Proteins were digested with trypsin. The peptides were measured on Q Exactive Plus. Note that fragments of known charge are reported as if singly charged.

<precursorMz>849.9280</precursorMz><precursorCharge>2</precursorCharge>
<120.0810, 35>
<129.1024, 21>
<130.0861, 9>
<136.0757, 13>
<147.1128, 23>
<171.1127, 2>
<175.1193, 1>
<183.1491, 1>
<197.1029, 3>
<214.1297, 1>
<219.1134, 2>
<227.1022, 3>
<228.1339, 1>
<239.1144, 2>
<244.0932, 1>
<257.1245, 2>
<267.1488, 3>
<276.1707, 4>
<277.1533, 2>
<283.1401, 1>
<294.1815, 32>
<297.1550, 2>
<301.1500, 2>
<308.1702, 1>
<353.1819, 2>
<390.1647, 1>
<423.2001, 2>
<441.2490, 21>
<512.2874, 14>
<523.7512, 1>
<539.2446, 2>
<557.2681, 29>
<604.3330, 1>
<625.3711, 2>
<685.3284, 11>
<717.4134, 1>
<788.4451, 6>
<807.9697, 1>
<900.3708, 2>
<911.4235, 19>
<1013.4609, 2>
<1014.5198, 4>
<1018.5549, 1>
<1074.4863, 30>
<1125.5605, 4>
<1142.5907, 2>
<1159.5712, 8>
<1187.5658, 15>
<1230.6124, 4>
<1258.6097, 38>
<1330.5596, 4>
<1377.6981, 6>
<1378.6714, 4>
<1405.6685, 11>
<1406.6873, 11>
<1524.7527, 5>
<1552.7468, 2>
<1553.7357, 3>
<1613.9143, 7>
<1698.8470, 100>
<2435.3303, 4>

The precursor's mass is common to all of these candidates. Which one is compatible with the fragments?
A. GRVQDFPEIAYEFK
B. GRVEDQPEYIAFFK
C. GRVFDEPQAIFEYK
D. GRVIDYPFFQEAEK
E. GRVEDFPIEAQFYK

Choose B, GRVEDQPEYIAFFK. How many b and y ions match? 7 for A, 15 for B, 3 for C, 3 for D and 5 for E.

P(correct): 99%
Fragment annotation: immonium F = 120.08, y1-18 = 129.10, y1-17 = 130.09, immonium Y = 136.08, y1 = 147.11, b2-17 = 197.10, b2 = 214.13, internal-AF = 219.11, internal-PE = 227.10, internal-DQ = 244.09, y2-18 = 276.17, y2-17 = 277.15, y2 = 294.18, internal-PEY = 390.16, y3 = 441.25, y4 = 512.29, b5 = 557.27, y5 = 625.37, b6 = 685.33, b8 = 911.42, b9 = 1074.49, y9-17 = 1125.56, y9 = 1142.59, a10 = 1159.57, b10 = 1187.57, a11 = 1230.61, b11 = 1258.61, b12 = 1405.67, a13 = 1524.75, b13 = 1552.75, p = 1698.85